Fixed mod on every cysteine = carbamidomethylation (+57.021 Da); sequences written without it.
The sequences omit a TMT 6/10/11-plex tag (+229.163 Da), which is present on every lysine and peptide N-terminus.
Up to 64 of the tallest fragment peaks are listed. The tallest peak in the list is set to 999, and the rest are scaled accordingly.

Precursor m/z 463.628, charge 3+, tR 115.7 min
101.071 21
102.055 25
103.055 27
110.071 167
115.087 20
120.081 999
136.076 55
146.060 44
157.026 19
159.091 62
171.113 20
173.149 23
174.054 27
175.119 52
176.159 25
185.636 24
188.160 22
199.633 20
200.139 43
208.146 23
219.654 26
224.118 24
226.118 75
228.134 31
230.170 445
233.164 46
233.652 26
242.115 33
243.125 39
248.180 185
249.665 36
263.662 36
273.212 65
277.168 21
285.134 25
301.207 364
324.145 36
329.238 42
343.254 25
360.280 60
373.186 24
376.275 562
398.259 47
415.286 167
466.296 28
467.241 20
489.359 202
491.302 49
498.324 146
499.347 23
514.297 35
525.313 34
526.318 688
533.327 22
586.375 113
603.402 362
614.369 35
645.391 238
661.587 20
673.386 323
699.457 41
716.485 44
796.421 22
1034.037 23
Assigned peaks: [(376.275, "y1"), (489.359, "y2"), (603.402, "y3"), (716.485, "y4"), (301.207, "b1"), (398.259, "b2"), (526.318, "b3"), (673.386, "b4"), (586.375, "y3-NH3"), (699.457, "y4-NH3"), (273.212, "a1"), (498.324, "a3"), (645.391, "a4"), (200.139, "int(IN-CO)"), (226.118, "int(PQ)"), (228.134, "int(IN)"), (373.186, "int(PQF)"), (101.071, "immonium Q"), (120.081, "immonium F"), (230.170, "tag ion")]
Candidate peptides: {"APQFINLK": "99%"}
Modifications: only the fixed ones; Elemental formula: C60[13C]8H111N13[15N]2O15; From protein: PHD finger protein 3 (Phf3, B2RQG2); Position in protein: 1627-1634; Neutral mass: 1387.862 Da; Stretches of unproven order: none

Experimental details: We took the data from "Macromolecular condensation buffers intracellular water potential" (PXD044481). Organism: Mus musculus. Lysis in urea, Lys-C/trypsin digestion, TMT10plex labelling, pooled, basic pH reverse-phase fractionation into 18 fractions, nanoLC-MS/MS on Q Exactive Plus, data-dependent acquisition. The sample: material: primary lung fibroblasts; tmt channels: control, hypoosmotic, hyperosmotic, low temperature, high temperature (duplicates) mixed in one run. Digestion was done with trypsin. The technique used to fragment the peptides was HCD.